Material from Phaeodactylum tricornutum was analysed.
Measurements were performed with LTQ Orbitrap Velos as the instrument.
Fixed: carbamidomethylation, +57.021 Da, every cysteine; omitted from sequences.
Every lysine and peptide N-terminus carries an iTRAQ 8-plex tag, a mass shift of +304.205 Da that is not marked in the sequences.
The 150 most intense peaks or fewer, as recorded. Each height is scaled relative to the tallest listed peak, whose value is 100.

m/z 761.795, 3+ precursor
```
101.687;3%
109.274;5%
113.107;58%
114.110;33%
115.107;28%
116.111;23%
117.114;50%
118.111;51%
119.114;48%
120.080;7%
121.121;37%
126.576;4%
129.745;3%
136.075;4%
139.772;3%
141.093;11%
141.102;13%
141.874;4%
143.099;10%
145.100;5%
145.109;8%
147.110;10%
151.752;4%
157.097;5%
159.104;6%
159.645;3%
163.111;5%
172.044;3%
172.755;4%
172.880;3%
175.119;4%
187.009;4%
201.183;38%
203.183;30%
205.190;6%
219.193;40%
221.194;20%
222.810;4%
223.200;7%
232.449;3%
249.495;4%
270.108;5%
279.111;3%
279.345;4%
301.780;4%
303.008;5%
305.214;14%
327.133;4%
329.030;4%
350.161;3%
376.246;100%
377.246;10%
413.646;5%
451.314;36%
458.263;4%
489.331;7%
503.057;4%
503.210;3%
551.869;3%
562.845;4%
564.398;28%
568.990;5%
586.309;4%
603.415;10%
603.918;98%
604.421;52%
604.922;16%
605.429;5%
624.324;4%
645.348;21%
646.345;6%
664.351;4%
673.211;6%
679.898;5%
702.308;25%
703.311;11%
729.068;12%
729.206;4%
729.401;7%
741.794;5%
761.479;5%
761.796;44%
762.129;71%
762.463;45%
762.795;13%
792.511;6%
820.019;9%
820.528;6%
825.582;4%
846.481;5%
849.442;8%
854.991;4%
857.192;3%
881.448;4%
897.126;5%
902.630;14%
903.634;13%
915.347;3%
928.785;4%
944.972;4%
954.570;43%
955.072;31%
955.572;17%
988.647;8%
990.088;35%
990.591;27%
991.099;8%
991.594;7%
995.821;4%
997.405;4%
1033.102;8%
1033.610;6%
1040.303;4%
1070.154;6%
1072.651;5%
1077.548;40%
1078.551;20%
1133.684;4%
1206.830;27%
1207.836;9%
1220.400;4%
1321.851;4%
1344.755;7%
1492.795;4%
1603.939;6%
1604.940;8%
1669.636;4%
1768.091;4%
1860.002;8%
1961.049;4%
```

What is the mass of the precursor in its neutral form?
With 1.00728 as the proton mass, (m/z − 1.00728) × 3 = 2282.363 Da.

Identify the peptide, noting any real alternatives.
APGDFGLDPLKIK (99%)

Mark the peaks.
113.107 is reporter | 114.110 is reporter | 115.107 is reporter | 116.111 is reporter | 117.114 is reporter | 118.111 is reporter | 119.114 is reporter | 121.121 is reporter | 270.108 is internal PGD | 305.214 is tag ion | 376.246 is b1 | 377.246 is b1 isotope | 451.314 is y1 | 564.398 is y2 | 603.918 is y5^2+ | 604.421 is y5^2+ isotope | 604.922 is y5^2+ 2nd isotope | 605.429 is y5^2+ 3rd isotope | 645.348 is b4 | 646.345 is b4 isotope | 761.796 is precursor^3+ | 762.129 is precursor^3+ isotope | 762.463 is precursor^3+ 2nd isotope | 762.795 is precursor^3+ 3rd isotope | 820.019 is y9^2+ | 820.528 is y9^2+ isotope | 849.442 is b6 | 954.570 is y12^2+ | 955.072 is y12^2+ isotope | 955.572 is y12^2+ 2nd isotope | 1077.548 is b8 | 1078.551 is b8 isotope | 1206.830 is y5 | 1207.836 is y5 isotope | 1321.851 is y6

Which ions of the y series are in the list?
y1, y2, y5, y6, y9 and y12.

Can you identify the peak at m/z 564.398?
What appears at m/z 564.398 is y2, namely the last 2 residues (IK), charge 1+.

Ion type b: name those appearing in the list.
b1, b4, b6 and b8.